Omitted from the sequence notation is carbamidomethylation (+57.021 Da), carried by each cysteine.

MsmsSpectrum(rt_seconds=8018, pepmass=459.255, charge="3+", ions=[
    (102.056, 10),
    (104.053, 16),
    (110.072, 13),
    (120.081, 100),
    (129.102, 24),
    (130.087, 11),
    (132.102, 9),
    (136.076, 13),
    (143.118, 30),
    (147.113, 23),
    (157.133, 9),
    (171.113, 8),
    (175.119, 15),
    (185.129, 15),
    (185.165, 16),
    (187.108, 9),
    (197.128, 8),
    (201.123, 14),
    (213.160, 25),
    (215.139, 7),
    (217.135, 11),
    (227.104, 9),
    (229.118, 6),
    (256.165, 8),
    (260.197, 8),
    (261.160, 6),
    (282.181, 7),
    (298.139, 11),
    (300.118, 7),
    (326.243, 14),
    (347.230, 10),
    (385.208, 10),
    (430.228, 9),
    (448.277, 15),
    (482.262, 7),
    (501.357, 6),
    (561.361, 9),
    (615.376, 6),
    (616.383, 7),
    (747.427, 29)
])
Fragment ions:
102.056 → E immonium
120.081 → F immonium
129.102 → y1-H2O
130.087 → y1-NH3
147.113 → y1
157.133 → a2
185.129 → b2
197.128 → internal-LT-H2O
201.123 → internal-SL
215.139 → internal-LT
227.104 → internal-EP
256.165 → b3
260.197 → y2
298.139 → internal-AEP
347.230 → y3
385.208 → b4
448.277 → y4
482.262 → b5
561.361 → y5
747.427 → y7
Leading candidate: LAAEPFGELTSLK, almost certain
PTMs: none
Elemental formula: C63H102N14O20
Calculated mass: 1374.7395 Da
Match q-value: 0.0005
Taxon: Caenorhabditis elegans
Order not fixed by the main ion series: L1-A2, G7-E8

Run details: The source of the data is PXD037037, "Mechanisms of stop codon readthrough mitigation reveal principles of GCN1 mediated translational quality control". The study's record names Caenorhabditis elegans and Homo sapiens. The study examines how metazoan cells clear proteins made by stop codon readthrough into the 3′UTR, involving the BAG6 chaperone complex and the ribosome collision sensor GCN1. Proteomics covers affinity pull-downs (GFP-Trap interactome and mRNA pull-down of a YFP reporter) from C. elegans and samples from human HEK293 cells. Proteins were proteolysed with trypsin. Fragmentation by HCD; spectra measured on Q Exactive HF.